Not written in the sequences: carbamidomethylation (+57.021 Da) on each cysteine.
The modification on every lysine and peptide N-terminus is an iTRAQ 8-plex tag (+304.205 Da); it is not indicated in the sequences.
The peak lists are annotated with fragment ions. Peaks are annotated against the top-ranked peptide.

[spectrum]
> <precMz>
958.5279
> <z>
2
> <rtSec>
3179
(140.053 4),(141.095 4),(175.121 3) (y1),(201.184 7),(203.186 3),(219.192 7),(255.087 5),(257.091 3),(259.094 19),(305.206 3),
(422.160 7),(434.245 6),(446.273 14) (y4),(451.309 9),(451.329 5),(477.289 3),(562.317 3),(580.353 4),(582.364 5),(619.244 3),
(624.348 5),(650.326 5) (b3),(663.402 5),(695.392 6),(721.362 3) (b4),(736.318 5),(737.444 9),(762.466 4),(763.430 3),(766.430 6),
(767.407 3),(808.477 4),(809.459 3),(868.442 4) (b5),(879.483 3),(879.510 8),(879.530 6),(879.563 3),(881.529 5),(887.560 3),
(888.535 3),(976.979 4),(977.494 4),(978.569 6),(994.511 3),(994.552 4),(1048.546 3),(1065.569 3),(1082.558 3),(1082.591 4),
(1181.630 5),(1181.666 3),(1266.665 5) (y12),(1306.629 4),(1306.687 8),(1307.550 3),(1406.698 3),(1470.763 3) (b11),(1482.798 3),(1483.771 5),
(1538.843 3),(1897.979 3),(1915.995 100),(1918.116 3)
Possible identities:
1) ESEAFAGVLFDSLAR (prob. 0.90)
Mods: only the fixed ones | Molecular formula: C79[13C]7H134N21[15N]O27 | Precursor mass error: +21.8 ppm | Order not shown by the fragments: E1-E3, A6-D11, S12-A14

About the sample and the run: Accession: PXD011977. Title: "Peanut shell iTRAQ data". The biological source of the sample is Arachis hypogaea. Recorded for this sample: run type: fraction series; material: shell; extract: high-pH reversed-phase peptide fraction; itraq channels: mixed treatment conditions. Protease for the digest: trypsin. The instrument used was TripleTOF 5600.